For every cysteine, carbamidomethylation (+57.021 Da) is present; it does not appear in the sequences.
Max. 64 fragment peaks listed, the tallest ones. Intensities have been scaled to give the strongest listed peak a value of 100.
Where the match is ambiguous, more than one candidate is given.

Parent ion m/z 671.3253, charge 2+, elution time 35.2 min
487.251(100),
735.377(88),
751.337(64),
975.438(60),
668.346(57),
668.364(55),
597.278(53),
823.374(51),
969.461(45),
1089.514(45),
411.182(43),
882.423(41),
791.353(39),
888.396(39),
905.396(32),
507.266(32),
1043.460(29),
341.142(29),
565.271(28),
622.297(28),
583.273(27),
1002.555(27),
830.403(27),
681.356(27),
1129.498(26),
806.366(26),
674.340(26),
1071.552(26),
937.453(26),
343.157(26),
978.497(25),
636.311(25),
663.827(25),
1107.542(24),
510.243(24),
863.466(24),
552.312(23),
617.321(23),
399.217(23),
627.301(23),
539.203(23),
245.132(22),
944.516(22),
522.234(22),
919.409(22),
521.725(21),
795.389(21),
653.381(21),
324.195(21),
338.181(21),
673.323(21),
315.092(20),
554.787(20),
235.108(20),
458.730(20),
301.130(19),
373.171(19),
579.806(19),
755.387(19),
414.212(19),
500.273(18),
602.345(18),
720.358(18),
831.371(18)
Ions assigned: b2 (235.11), y4 (507.27), y5 (622.30), b6 (720.36), y6 (735.38), y7 (863.47), y8 (978.50), y9 (1107.54)
First choice: SFEDKIDGFQR - 0.99
Mods: none
Calculated mass: 1340.6361 Da
Observed mass: 1340.636 Da

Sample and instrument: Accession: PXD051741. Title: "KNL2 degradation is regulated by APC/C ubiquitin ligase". The sample comes from Arabidopsis thaliana. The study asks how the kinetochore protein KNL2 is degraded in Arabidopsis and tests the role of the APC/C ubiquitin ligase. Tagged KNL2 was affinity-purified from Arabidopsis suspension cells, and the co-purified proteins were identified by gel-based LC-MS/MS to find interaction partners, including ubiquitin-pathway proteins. The proteins had been digested by trypsin. MS used: maXis.